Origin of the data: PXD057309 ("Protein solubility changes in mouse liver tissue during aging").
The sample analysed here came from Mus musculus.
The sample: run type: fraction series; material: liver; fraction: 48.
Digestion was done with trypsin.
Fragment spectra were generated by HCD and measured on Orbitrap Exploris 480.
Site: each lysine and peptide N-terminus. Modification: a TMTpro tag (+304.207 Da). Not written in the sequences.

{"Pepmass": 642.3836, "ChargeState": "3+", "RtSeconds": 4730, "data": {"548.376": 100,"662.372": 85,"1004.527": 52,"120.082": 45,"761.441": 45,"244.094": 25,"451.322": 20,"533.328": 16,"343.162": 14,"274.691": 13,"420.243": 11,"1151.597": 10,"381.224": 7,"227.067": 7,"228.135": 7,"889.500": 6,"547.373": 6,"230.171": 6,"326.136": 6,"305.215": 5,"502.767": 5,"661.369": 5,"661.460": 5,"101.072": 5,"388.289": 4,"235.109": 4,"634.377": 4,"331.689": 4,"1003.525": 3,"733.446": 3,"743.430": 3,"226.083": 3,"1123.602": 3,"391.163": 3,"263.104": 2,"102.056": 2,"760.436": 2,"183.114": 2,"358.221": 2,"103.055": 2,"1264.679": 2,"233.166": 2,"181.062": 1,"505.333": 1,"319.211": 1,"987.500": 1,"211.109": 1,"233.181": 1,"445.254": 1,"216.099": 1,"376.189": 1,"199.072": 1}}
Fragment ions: 451.322 -> y1 +K; 548.376 -> y2 +P; 274.691 -> y2^2; 661.460 -> y3 +I; 420.243 -> b1 +D; 533.328 -> b2 +I; 662.372 -> b3 +E; 761.441 -> b4 +V; 889.500 -> b5 +Q; 1004.527 -> b6 +D; 1151.597 -> b7 +F; 1264.679 -> b8 +L; 743.430 -> b4-H2O; 987.500 -> b6-NH3; 505.333 -> a2; 634.377 -> a3; 733.446 -> a4; 1123.602 -> a7; 216.099 -> int(QD-CO); 228.135 -> int(VQ); 235.109 -> int(DF-CO); 244.094 -> int(QD); 263.104 -> int(DF); 343.162 -> int(VQD); 376.189 -> int(DFL); 391.163 -> int(QDF); 101.072 -> imm(Q); 102.056 -> imm(E); 120.082 -> imm(F); 305.215 -> tag ion
Interpretation: DIEVQDFLIPK
Assignment confidence: 99%
Other possibilities: -
Modifications: only the fixed ones
Calculated monoisotopic mass: 1924.1167 Da
Bond coverage: 10 of 10
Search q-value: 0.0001
Observed mass: 1924.129 Da